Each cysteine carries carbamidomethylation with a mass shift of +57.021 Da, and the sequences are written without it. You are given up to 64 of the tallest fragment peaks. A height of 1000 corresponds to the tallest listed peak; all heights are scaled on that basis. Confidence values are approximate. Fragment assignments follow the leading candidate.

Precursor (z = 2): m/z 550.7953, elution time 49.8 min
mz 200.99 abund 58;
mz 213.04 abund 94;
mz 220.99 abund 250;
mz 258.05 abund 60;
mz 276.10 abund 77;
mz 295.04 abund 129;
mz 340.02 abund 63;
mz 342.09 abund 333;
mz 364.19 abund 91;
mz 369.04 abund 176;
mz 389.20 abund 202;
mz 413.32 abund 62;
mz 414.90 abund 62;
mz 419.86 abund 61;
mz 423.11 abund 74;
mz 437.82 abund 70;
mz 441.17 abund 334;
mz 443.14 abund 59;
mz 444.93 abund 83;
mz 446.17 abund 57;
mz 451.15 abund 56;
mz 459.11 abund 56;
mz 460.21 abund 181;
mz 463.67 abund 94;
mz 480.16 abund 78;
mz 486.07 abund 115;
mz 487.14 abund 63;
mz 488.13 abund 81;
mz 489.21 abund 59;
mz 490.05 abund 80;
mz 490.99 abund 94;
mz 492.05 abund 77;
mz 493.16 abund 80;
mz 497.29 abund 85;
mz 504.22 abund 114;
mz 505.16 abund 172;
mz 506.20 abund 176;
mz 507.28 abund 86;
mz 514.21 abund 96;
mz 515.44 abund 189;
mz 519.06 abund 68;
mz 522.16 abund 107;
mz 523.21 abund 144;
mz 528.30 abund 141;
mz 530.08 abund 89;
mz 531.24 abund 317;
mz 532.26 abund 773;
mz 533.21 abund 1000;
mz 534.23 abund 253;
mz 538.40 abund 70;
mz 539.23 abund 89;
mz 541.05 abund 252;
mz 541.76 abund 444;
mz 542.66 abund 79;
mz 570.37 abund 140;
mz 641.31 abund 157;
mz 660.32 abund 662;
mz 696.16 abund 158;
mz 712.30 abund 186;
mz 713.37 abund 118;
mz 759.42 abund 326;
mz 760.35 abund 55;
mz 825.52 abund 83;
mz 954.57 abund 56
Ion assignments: 276.10 (y2 +EK) | 389.20 (y3 +L) | 460.21 (y4 +A) | 531.24 (y5 +A) | 660.32 (y6 +E) | 759.42 (y7 +V) | 444.93 (y8^2+ +E) | 480.16 (y9^2+ +A) | 213.04 (b2 +(fo)-LA) | 342.09 (b3 +E) | 441.17 (b4 +V) | 570.37 (b5 +E) | 641.31 (b6 +A) | 712.30 (b7 +A) | 825.52 (b8 +L) | 954.57 (b9 +E) | 258.05 (y2-H2O) | 443.14 (y4-NH3) | 514.21 (y5-NH3) | 423.11 (b4-H2O) | 541.76 (prec-H2O^2+) | 760.35 (y7 M+1)
Candidate: (fo)-LAEVEAALEK
Match confidence: 0.90
Could also be: nothing close
Formula: C48H81N11O18 | Monoisotopic mass: 1099.5761 Da | Share of listed intensity explained: 40% | Bond coverage: 9 of 9 | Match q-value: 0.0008 | From protein: Plectin (PLEC, Q15149) | Position in protein: 1499-1508 | Neutral mass: 1099.576 Da | Order taken from the database: none

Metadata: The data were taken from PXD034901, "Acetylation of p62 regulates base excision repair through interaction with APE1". Sample from Homo sapiens. Sample details: material: cells; genotype: Flag-p62 K264Q (acetylation-mimic) expression; treatment: pull-down bait Flag-p62-K264Q; extract: Flag-M2 affinity purification. Peptides were generated by digestion with trypsin. Fragmentation was carried out by CID, with LTQ Orbitrap Elite as the instrument. Expect fragment mass errors of up to 0.5 m/z.